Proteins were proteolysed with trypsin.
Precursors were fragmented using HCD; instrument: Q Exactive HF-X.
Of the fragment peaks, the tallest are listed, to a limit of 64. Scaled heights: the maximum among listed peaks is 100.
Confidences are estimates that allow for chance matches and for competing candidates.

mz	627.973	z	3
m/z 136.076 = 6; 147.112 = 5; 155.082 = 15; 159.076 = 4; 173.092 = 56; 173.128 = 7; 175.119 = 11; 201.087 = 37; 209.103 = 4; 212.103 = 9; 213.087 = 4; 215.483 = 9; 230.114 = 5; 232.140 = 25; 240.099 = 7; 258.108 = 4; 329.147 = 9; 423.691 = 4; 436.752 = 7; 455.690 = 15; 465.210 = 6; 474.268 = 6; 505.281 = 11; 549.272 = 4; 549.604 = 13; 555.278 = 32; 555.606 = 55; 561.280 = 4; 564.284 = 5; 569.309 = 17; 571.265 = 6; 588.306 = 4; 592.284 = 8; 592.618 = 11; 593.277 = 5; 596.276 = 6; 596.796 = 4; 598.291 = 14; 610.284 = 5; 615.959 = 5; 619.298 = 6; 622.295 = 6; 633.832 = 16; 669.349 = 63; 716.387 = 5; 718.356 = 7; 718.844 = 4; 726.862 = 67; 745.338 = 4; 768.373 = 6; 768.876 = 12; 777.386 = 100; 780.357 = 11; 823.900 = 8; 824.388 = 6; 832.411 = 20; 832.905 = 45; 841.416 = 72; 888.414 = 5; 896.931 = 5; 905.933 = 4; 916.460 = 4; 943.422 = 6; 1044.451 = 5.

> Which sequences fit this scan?
1. AEQTDAEQHRLELEGR: 99%

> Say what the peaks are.
y13^2+ (777.386), y14^2+ (841.416), y12^2+ (726.862), y11^2+ (669.349), a2 (173.092), y14-NH3^2+ (832.905), b2 (201.087), y2 (232.140), y14-H2O^2+ (832.411), y9^2+ (569.309), y10^2+ (633.832), y13-NH3^2+ (768.876), y8^2+ (505.281), y1 (175.119), b3 (329.147), QT-H2O internal (212.103), y12-NH3^2+ (718.356), y7^2+ (436.752), EQ-H2O internal (240.099), y13-H2O^2+ (768.373), y4 (474.268), parent-NH3^3+ (622.295), y6 (716.387), y15-H2O^2+ (896.931), QT internal (230.114), y14^3+ (561.280), EQ internal (258.108), y15^2+ (905.933)